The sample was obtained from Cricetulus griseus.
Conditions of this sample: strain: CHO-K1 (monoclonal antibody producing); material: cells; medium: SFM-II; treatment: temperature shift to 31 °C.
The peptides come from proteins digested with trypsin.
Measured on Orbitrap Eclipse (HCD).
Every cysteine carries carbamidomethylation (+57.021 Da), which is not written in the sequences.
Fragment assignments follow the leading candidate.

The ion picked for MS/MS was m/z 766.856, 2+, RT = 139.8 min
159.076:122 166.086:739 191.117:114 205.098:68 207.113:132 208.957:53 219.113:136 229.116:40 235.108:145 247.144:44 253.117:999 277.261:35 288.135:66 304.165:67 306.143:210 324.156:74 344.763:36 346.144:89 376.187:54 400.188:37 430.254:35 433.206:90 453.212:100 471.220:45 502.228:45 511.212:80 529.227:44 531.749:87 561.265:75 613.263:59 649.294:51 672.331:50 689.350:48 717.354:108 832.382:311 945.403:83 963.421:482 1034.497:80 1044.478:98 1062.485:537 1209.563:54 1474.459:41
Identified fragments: 159.076 is int(AS), 166.086 is y1, 191.117 is int(FA-CO), 205.098 is b2, 219.113 is int(FA), 229.116 is int(VE), 235.108 is y2-H2O, 247.144 is int(VF), 253.117 is y2, 304.165 is b3, 306.143 is y3-H2O, 324.156 is y3, 346.144 is int(VDM), 433.206 is b4, 453.212 is y4-H2O, 471.220 is y4, 561.265 is b5, 717.354 is b7, 832.382 is b8, 945.403 is b9-H2O, 963.421 is b9, 1034.497 is a10, 1044.478 is b10-H2O, 1062.485 is b10, 1209.563 is b11
Best candidate: FGVEQGVDMVFASF (confident, 99%)
Mods: none
Formula: C71H101N15O21S
Share of listed intensity explained: 84%
Bonds covered: 11 of 13
Precursor neutral mass: 1531.697 Da
Cleavage: one end was not made by the enzyme
Residues whose order the peaks leave open: F1-G2, G6-V7